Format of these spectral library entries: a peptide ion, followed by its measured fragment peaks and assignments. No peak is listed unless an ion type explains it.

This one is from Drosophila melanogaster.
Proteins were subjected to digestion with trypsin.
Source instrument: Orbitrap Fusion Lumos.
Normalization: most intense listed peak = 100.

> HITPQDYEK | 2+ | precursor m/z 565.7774
```
110.071[17] "imm(H)",
129.102[5] "y1-18",
130.085[3] "y1-17",
136.075[4] "imm(Y)",
147.112[7] "y1",
223.155[43] "a2",
251.150[31] "b2",
258.144[3] "y2-18",
276.155[4] "y2",
334.184[2] "b3-18",
341.147[3] "int. PQD",
352.197[8] "b3",
390.180[2] "y6^2",
439.218[8] "y3",
554.249[4] "y4",
557.267[4] "precursor-17^2",
682.303[4] "y5",
692.335[13] "b6",
779.355[35] "y6",
855.397[7] "b7",
862.394[7] "y7-18",
880.398[100] "y7",
984.441[8] "b8",
993.484[22] "y8"
```
Probability correct: 99%

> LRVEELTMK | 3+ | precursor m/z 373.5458
```
129.101[22] "y1-18",
130.085[23] "y1-17",
147.112[51] "y1",
253.165[70] "b2-17",
270.190[46] "b2",
278.153[42] "y2",
341.271[9] "a3",
369.262[19] "b3",
379.199[60] "y3",
385.220[10] "int. RVE",
492.285[28] "y4",
498.304[90] "b4",
599.350[55] "a5",
603.313[14] "y5-18",
609.331[23] "b5-18",
627.344[100] "b5",
740.427[15] "b6"
```
Probability correct: 99%